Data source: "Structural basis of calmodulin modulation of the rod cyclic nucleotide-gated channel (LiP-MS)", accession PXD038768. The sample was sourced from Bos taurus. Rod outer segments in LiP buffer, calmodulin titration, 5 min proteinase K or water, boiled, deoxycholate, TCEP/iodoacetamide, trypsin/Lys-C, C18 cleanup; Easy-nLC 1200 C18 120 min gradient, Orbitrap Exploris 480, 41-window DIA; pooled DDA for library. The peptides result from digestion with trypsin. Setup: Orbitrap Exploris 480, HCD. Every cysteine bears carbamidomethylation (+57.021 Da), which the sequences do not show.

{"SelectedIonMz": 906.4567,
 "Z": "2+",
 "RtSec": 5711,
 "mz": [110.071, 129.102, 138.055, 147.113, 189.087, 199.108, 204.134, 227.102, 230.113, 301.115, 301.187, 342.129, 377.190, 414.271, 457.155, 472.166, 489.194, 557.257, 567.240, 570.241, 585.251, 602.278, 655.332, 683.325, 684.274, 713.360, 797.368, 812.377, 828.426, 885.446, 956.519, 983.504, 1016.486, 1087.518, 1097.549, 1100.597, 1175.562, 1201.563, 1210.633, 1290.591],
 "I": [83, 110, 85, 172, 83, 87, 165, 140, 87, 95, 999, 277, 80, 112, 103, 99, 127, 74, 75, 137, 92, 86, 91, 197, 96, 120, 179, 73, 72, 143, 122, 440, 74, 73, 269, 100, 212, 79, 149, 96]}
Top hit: STGNELLNPEDDLLPGK
Match probability: 0.99
Other contenders: none in contention
Modified residues: none; Theoretical neutral mass: 1810.8949 Da; Explained intensity: 67%; Bonds covered: 9 of 16; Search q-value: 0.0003; Measured neutral mass: 1810.899 Da; Specificity: one end was not made by the enzyme
Labelled peaks:
147.11 → y1
204.13 → y2
301.19 → y3
414.27 → y4
983.50 → y9
1097.55 → y10
1210.63 → y11
189.09 → b2
489.19 → b5
602.28 → b6
129.10 → y1-H2O
472.17 → b5-NH3
585.25 → b6-NH3
812.38 → b8-NH3
199.11 → PE-CO internal
227.10 → PE internal
301.12 → GNE internal
342.13 → PED internal
457.16 → PEDD internal
570.24 → PEDDL internal
683.33 → PEDDLL internal